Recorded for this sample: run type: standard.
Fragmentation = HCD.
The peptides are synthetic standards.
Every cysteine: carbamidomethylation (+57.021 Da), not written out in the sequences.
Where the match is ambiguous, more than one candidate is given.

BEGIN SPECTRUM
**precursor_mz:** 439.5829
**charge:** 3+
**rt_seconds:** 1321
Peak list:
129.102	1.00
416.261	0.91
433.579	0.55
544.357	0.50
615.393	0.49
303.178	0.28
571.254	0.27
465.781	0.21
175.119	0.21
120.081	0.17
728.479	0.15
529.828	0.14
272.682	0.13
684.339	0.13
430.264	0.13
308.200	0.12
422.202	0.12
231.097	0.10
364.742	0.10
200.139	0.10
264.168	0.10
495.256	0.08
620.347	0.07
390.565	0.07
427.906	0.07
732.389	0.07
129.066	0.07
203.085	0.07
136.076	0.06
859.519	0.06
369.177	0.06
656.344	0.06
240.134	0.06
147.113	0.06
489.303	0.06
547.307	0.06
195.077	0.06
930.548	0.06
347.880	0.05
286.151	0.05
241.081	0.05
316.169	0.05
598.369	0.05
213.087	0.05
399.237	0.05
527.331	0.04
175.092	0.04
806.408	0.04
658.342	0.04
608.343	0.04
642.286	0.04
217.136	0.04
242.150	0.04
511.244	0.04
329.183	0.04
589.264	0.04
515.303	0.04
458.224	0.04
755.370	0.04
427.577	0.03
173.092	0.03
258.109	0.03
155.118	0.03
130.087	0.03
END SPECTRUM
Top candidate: EEKAMLAKLQR - secure
Chemical formula: C56H101N17O17S
Calculated mass: 1315.7282 Da
Error: -1.0 ppm
Intensity explained: 67%
Cleavages seen: 9 of 10
Annotation: y1 175.119; y2 303.178; y3 416.261; y4 544.357; y4++ 272.682; y5 615.393; y5++ 308.200; y6 728.479; y6++ 364.742; y7 859.519; y7++ 430.264; y8 930.548; y8++ 465.781; y9++ 529.828; b4 458.224; b5 589.264; y2-NH3 286.151; y3-NH3 399.237; y4-NH3 527.331; y4-NH3++ 264.168; y5-NH3 598.369; b2-H2O 241.081; b3-H2O 369.177; b5-H2O 571.254; b6-H2O 684.339; b7-H2O 755.370; a2 231.097; precursor-H2O+++ 433.579; internal AM-CO 175.092; internal KA 200.139; internal AM 203.085; internal LQ 242.150; internal AML 316.169; internal EKA 329.183